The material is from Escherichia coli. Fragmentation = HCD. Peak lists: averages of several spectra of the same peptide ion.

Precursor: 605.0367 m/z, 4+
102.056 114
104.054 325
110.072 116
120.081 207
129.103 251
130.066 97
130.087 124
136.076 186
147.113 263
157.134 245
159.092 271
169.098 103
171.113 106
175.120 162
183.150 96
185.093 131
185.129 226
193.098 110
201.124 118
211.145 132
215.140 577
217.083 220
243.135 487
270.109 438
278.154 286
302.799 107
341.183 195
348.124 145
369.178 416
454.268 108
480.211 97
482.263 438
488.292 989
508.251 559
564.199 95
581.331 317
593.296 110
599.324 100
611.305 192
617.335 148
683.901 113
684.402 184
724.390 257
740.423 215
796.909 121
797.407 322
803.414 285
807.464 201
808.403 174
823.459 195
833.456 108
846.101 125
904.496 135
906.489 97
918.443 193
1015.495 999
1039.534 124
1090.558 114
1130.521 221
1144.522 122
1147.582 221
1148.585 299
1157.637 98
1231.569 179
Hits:
* IEPGDVLVTDM[Oxidation]TDPDWEPIMK, confident, 99%
Elemental formula: C106H165N23O37S2
Calculated monoisotopic mass: 2416.1178 Da
Matched intensity: 66%
Bond coverage: 14 of 20
Protein: Phosphoenolpyruvate synthase (ppsA, P23538)
Species: Escherichia coli
Order not shown by the fragments: I1-E2, P3-V6, T9-D10, P18-I19
Peaks accounted for: E immonium = 102.056, M immonium = 104.054, y1-H2O+ = 129.103, y1-NH3+ = 130.087, y1+ = 147.113, W immonium = 159.092, int PI-CO = 183.150, int VT = 201.124, int PI = 211.145, a2+ = 215.140, int TD = 217.083, b2+ = 243.135, int PGD = 270.109, y2+ = 278.154, int PGDV = 369.178, int PGDVL = 482.263, y4+ = 488.292, y8++ = 508.251, int PGDVLV = 581.331, b6-H2O+ = 593.296, y5-H2O+ = 599.324, b6+ = 611.305, y5+ = 617.335, b7+ = 724.390, y6+ = 803.414, b8+ = 823.459, b9-H2O+ = 906.489, y7+ = 918.443, y8+ = 1015.495, b10+ = 1039.534, y9+ = 1130.521, y10+ = 1231.569